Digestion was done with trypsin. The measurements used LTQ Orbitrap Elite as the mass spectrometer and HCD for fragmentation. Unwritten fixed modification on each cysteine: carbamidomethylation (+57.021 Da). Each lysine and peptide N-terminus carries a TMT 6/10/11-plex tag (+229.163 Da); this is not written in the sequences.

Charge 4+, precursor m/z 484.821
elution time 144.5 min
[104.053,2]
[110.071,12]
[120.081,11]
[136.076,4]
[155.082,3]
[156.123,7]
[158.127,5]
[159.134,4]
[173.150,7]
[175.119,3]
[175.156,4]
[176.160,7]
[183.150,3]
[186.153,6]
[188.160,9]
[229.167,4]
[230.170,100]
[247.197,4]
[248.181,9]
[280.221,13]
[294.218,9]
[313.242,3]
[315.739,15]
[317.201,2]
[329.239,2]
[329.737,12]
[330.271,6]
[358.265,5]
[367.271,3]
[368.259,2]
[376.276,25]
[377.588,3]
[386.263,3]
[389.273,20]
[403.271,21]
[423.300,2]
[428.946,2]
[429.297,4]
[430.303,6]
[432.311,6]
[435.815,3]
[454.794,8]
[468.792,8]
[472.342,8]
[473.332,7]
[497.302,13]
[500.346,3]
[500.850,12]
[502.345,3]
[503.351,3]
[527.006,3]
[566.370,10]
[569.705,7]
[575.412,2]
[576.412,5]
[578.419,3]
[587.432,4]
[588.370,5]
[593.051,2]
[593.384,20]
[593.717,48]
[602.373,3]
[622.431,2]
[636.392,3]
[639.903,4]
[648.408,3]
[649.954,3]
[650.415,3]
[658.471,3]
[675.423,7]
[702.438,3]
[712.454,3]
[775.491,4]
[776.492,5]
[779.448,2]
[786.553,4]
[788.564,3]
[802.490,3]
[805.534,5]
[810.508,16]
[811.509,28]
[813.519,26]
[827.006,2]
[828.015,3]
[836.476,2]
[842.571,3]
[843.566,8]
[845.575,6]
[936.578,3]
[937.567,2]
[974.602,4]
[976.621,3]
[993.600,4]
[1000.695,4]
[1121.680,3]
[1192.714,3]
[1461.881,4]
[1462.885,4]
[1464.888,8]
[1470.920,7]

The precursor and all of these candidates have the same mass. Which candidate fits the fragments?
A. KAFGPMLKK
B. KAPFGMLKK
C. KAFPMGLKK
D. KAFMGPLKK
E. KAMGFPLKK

(D)
A count of matched b and y ions gives 12 for A, 9 for B, 12 for C, 19 for D and 12 for E.

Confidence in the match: very strong, 99%
Peak annotations: imm M 104.053, imm F 120.081, tag ion 230.170, b1 2+ 294.218, b2 2+ 329.737, y1-H2O 358.265, y2 2+ 367.271, y1 376.276, b3 2+ 403.271, b4 2+ 468.792, y4 2+ 472.342, b5 2+ 497.302, y5 2+ 500.850, y6 2+ 566.370, b1 587.432, b7 2+ 602.373, y7 2+ 639.903, b2 658.471, y8 2+ 675.423, b3 805.534, b4 936.578, b5 993.600, y5 1000.695